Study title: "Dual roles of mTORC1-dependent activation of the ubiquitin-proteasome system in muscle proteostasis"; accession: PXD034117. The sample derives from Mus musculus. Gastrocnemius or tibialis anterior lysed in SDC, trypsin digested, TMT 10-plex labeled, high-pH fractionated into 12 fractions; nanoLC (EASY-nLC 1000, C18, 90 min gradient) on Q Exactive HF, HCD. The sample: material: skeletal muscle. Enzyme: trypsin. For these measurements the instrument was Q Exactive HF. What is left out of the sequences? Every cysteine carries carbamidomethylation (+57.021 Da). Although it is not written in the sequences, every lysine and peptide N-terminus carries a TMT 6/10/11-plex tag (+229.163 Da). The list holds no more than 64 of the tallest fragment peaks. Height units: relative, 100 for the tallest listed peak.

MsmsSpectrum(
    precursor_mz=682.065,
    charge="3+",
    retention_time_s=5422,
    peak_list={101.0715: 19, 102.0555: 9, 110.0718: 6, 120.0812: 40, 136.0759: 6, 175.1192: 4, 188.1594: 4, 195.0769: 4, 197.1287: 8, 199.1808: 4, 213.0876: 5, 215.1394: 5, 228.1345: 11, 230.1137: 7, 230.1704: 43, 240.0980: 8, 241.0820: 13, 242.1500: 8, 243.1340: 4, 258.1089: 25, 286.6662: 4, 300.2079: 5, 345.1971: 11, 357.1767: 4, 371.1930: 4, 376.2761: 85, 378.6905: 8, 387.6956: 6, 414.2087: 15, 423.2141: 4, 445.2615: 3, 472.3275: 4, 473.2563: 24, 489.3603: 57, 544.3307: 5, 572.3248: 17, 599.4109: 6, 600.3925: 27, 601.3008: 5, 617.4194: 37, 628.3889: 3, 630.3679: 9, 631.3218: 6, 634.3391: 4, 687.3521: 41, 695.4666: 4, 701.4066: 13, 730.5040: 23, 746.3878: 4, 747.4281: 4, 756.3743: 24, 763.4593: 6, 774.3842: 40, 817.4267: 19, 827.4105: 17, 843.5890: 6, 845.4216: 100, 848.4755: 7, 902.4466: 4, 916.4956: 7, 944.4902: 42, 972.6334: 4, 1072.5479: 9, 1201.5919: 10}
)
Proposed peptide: DQVDSAVQELLQLK (prob. 99%)
Molecular formula: C84[13C]8H156N20[15N]2O29
Monoisotopic mass: 2043.1618 Da
Matched intensity: 76%
Backbone bonds with an ion: 13 of 13
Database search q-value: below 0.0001
Source protein: Bifunctional glutamate/proline--tRNA ligase (Eprs1, Q8CGC7)
Protein positions: 926-939
Organism: Mus musculus
Fragment ions: 845.42 b6; 376.28 y1; 489.36 y2; 230.17 cleaved tag; 944.49 b7; 687.35 b4; 774.38 b5; 617.42 y3; 258.11 int. QE; 473.26 b2; 756.37 b5-H2O; 730.50 y4; 817.43 a6; 101.07 immonium Q; 827.41 b6-H2O; 572.32 b3; 345.20 b1; 228.13 int. QV; 1201.59 b9; 102.06 immonium E; 1072.55 b8; 242.15 int. LQ; 240.10 int. QE-H2O; 230.11 int. QE-CO; 916.50 a7; 843.59 y5; 599.41 y3-H2O; 215.14 int. EL-CO; 544.33 a3; 243.13 int. EL; 972.63 y6; 371.19 int. QEL; 357.18 int. VQE; 746.39 a5; 445.26 a2